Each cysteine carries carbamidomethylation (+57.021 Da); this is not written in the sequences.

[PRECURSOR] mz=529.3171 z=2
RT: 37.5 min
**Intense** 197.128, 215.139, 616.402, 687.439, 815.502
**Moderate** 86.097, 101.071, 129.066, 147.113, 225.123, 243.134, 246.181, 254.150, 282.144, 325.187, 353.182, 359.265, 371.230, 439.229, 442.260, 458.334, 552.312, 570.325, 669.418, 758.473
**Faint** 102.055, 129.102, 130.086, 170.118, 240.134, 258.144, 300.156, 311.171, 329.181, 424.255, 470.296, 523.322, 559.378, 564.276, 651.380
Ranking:
1) EIGAAGTVLVK: 0.99
Modifications: none
Chemical formula: C47H84N12O15
Precursor error: +1.6 ppm
Explained intensity: 80%
Bonds covered: 9 of 10
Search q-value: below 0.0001
From protein: beta-glucosidase (SMACR_03290, A0A8S9A298)
Species: Sordaria macrospora
Precursor neutral mass: 1056.620 Da
Order not shown by the fragments: E1-I2
Fragment annotation:
86.097 → Imm-L/I
101.071 → int GA-CO
102.055 → a1
129.066 → int GA
129.102 → y1-H2O
130.086 → y1-NH3
147.113 → y1
215.139 → a2
225.123 → b2-H2O
240.134 → int GTV-H2O
243.134 → b2
246.181 → y2
258.144 → int GTV
282.144 → b3-H2O
300.156 → b3
329.181 → int AGTV
353.182 → b4-H2O
359.265 → y3
371.230 → y8-NH3(2+)
458.334 → y4
559.378 → y5
616.402 → y6
687.439 → y7
758.473 → y8
815.502 → y9

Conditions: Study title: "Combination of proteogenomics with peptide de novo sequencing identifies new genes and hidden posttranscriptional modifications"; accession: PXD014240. This sample is of Sordaria macrospora origin. Experimental condition: strain: R19027 (wild type); genotype: wild type; genome: PRJNA391581; material: mycelium; time: 7 days; medium: BMM liquid medium; method: trypsin digestion, pH 8. Cleavage enzyme: trypsin.